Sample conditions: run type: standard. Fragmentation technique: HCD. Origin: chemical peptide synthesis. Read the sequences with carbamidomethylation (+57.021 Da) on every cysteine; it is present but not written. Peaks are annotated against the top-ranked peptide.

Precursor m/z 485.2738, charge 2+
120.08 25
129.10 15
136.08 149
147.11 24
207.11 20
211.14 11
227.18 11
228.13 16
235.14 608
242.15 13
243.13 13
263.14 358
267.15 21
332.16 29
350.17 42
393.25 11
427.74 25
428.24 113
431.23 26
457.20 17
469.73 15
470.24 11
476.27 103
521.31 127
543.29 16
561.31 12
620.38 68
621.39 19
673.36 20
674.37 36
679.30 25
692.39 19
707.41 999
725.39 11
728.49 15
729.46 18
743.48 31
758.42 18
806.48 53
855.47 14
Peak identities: imm(F) (120.08), y1-H2O (129.10), imm(Y) (136.08), y1 (147.11), internal VGA (228.13), a2 (235.14), b2 (263.14), b3-H2O (332.16), b3 (350.17), y3 (393.25), b4-H2O (431.23), p-H2O++ (476.27), y5 (521.31), y6 (620.38), y7 (707.41), y8 (806.48)
Peptide candidates:
1. YVSVGAFVK - 0.99
Modifications: none
Monoisotopic mass: 968.5331 Da
Bonds covered: 6 of 8
Precursor neutral mass: 968.533 Da